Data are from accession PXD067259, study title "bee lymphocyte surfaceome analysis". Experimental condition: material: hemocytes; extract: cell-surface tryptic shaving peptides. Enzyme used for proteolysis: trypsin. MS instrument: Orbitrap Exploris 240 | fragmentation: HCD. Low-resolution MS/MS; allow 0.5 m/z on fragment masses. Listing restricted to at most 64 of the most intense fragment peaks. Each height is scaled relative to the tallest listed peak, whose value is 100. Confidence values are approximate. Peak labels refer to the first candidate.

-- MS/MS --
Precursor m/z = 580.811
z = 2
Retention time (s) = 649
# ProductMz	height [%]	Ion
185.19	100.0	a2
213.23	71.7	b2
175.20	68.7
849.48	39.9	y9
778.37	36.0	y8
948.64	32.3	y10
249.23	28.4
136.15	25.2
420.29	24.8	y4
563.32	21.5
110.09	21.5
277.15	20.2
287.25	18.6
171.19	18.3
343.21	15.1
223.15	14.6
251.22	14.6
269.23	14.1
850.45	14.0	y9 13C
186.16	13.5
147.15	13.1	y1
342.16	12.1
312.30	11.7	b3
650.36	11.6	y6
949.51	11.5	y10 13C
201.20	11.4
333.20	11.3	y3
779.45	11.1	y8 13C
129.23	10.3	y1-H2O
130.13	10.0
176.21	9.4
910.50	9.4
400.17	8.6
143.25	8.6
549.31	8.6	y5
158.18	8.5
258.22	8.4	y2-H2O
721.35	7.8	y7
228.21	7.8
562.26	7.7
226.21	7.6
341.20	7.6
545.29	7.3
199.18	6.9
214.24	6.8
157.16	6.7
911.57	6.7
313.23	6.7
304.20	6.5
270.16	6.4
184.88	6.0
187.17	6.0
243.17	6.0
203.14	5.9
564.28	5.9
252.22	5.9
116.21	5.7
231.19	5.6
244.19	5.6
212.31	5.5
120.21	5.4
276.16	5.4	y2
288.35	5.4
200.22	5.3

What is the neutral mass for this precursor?
1159.607 Da, which is the difference m/z − 1.00728 multiplied by 2.

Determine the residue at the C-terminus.
Lysine (K)

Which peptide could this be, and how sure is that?
LVVAGATESGEK
Confidence: near certain

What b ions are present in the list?
b2 and b3.